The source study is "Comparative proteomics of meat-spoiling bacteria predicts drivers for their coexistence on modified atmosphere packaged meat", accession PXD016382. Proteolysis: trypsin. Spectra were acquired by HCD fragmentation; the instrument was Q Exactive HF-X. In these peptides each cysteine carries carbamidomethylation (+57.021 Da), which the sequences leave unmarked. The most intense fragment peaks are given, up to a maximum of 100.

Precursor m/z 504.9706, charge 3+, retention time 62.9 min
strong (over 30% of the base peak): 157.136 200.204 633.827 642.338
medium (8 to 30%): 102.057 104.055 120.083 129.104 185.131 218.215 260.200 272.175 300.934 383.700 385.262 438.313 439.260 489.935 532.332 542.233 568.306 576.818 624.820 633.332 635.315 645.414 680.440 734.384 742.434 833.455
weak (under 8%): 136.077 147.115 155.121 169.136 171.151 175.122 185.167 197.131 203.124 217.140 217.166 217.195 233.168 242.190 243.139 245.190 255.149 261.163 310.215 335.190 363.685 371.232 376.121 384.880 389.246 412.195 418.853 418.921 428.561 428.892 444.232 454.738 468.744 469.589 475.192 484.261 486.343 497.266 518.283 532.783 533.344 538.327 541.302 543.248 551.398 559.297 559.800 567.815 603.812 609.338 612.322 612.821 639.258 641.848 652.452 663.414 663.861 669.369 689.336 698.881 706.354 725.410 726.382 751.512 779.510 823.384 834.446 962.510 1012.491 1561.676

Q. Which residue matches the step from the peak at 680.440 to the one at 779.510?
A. It works out to 99.070, which fits valine (V) (residue mass 99.068).

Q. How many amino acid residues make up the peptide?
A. Residues: 13.

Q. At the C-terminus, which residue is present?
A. That is lysine (K).

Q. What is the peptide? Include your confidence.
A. KIPVLEVVMDELK - 99%

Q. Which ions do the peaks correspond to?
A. 102.057 = imm E, 104.055 = imm M, 129.104 = y1-H2O, 147.115 = y1, 242.190 = b2, 260.200 = y2, 371.232 = y3-H2O, 389.246 = y3, 438.313 = b4, 551.398 = b5, 635.315 = y5, 652.452 = a6, 663.414 = b6-NH3, 680.440 = b6, 734.384 = y6, 751.512 = a7, 779.510 = b7, 833.455 = y7

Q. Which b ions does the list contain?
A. b2, b4, b5, b6 and b7.

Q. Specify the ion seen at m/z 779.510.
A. mz=779.510; ion=b7; description=the first 7 residues (KIPVLEV), charge 1+

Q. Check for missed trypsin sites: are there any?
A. The count is 1, after K1.

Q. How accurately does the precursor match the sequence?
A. Calculated m/z: 504.9617; error: +17.6 ppm.